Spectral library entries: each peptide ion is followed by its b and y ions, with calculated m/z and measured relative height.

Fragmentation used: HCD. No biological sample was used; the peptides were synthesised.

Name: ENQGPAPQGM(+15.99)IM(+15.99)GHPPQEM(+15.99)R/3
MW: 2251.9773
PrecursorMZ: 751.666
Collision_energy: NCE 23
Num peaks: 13
244.093 2 b2+
322.154 1 y2+
372.151 9 b3+
429.173 8 b4+
579.255 16 y4+
597.263 6 b6+
716.312 13 y12++
773.361 3 y6+
828.868 100 y14++
864.387 3 y15++
912.913 42 y16++
941.424 38 y17++
1005.453 1 y18++

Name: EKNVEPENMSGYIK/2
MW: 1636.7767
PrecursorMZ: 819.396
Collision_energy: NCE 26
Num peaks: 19
147.113 5 y1+
258.145 10 b2+
260.197 5 y2+
372.188 12 b3+
471.256 12 b4+
480.282 4 y4+
567.314 4 y5+
600.299 27 b5+
689.801 2 b12++
698.354 2 y6+
746.343 2 b13++
754.874 7 y13++
812.397 5 y7+
941.440 4 y8+
1038.492 100 y9+
1167.535 34 y10+
1266.604 13 y11+
1378.594 2 b12+
1380.646 16 y12+

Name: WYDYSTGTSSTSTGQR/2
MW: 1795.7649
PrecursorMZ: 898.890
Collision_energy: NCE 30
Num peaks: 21
175.119 7 y1+
303.178 1 y2+
350.150 26 b2+
360.199 11 y3+
461.247 9 y4+
465.177 57 b3+
548.279 16 y5+
628.240 8 b4+
649.326 14 y6+
715.272 7 b5+
736.358 28 y7+
805.850 2 y15++
823.390 49 y8+
873.341 2 b7+
924.438 34 y9+
981.460 90 y10+
1082.507 77 y11+
1169.539 100 y12+
1332.603 41 y13+
1447.630 73 y14+
1610.693 10 y15+

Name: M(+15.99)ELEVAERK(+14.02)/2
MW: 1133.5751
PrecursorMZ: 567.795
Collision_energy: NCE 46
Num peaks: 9
161.128 61 y1+
277.085 82 b2+
317.230 84 y2+
390.169 57 b3+
446.272 24 y3+
517.309 92 y4+
616.378 94 y5+
745.420 100 y6+
858.504 61 y7+

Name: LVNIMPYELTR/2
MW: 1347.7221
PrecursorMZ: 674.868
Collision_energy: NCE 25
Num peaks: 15
175.119 3 y1+
213.160 16 b2+
276.167 1 y2+
327.203 33 b3+
389.708 2 y6++
440.287 25 b4+
455.229 6 y7++
568.792 5 y9++
571.327 13 b5+
618.326 2 y10++
681.357 2 y5+
778.409 100 y6+
909.450 63 y7+
1022.534 14 y8+
1136.577 40 y9+

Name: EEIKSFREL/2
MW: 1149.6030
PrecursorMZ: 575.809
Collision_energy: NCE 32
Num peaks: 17
132.102 3 y1+
259.092 38 b2+
372.177 2 b3+
390.224 19 y6++
417.246 4 y3+
445.740 1 b7++
446.766 16 y7++
510.261 11 b8++
511.287 5 y8++
564.314 15 y4+
587.304 1 b5+
651.346 100 y5+
779.441 71 y6+
890.473 1 b7+
892.525 24 y7+
1019.516 2 b8+
1021.568 1 y8+

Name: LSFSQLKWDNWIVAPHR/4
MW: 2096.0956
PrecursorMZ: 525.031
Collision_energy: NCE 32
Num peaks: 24
175.119 11 y1+
201.123 11 b2+
205.119 9 y3++
240.638 4 y4++
290.172 3 y5++
312.178 3 y2+
346.714 1 y6++
409.231 39 y3+
435.224 1 b4+
480.268 37 y4+
553.287 2 b9++
563.282 3 b5+
579.336 100 y5+
610.309 4 b10++
676.366 2 b6+
692.420 14 y6+
703.349 5 b11++
711.375 2 y11++
875.463 2 y14++
878.500 1 y7+
992.513 1 y16++
1105.568 1 b9+
1219.611 6 b10+
1405.690 1 b11+

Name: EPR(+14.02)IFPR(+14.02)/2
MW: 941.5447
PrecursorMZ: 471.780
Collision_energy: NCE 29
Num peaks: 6
189.135 2 y1+
286.187 1 y2+
407.258 100 y6++
433.256 3 y3+
546.340 3 y4+
657.372 1 b5+

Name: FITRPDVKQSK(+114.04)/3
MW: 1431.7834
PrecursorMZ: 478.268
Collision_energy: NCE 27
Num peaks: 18
259.658 1 b4++
261.160 16 b2+
348.188 5 y2+
352.208 4 y5++
362.207 1 b3+
476.246 1 y3+
518.309 1 b4+
536.299 2 y8++
543.309 2 b9++
586.825 100 b10++
604.341 4 y4+
615.361 14 b5+
643.365 25 y10++
703.410 2 y5+
730.388 18 b6+
829.457 2 b7+
915.489 2 y7+
957.552 3 b8+

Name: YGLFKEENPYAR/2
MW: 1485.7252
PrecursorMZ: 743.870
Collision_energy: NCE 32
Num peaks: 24
175.119 15 y1+
221.092 35 b2+
246.156 4 y2+
334.176 47 b3+
409.219 2 y3+
481.245 5 b4+
503.751 29 y8++
506.272 30 y4+
539.764 1 b9++
577.285 30 y9++
609.340 2 b5+
620.315 29 y5+
633.828 10 y10++
662.338 21 y11++
738.382 7 b6+
749.358 45 y6+
867.425 4 b7+
878.400 100 y7+
981.468 6 b8+
1006.495 65 y8+
1153.564 33 y9+
1266.648 3 y10+
1312.621 1 b11+
1323.669 3 y11+

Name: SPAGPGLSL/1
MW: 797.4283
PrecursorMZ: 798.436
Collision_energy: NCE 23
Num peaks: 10
185.092 2 b2+
313.151 3 b4+
410.203 2 b5+
467.225 11 b6+
486.292 68 y5+
543.314 70 y6+
580.309 100 b7+
614.351 22 y7+
667.341 47 b8+
711.404 10 y8+

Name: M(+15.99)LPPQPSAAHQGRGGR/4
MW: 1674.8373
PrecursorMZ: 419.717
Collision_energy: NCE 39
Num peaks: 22
175.119 16 y1+
232.140 2 y2+
251.646 2 y5++
256.472 3 y7+++
261.127 11 b2+
289.162 8 y3+
315.675 3 y6++
358.180 18 b3+
365.192 3 y11+++
384.205 19 y7++
419.723 20 y8++
455.242 21 y9++
472.580 2 y14+++
498.758 38 y10++
502.284 4 y5+
547.284 100 y11++
611.313 8 y12++
630.343 4 y6+
659.840 11 y13++
708.366 3 y14++
751.370 3 b15++
838.439 3 y8+

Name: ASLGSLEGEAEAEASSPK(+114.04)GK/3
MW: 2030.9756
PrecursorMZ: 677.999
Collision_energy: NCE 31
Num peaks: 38
147.113 5 y1+
159.076 17 b2+
204.134 16 y2+
272.160 10 b3+
315.682 4 y5++
329.182 7 b4+
359.198 4 y6++
394.717 2 y7++
416.214 5 b5+
446.272 9 y3+
494.757 3 y9++
529.298 5 b6+
543.325 100 y4+
594.796 2 y11++
630.357 45 y5+
658.341 7 b7+
659.318 3 y12++
687.828 9 y13++
715.362 5 b8+
717.389 82 y6+
752.350 10 y14++
788.426 74 y7+
808.892 9 y15++
844.405 13 b9+
852.408 6 y16++
880.919 24 y17++
915.442 10 b10+
917.469 40 y8+
937.461 7 y18++
988.506 37 y9+
1044.484 15 b11+
1115.521 8 b12+
1117.548 15 y10+
1188.585 11 y11+
1244.564 3 b13+
1317.628 2 y12+
1374.650 7 y13+
1503.692 2 y14+

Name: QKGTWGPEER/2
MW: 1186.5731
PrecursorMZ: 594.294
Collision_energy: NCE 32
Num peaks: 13
175.119 14 y1+
257.161 3 b2+
304.162 23 y2+
314.182 2 b3+
387.182 1 y6++
415.230 2 b4+
433.204 1 y3+
530.257 38 y4+
587.278 88 y5+
773.358 47 y6+
874.405 18 y7+
931.427 100 y8+
1059.522 2 y9+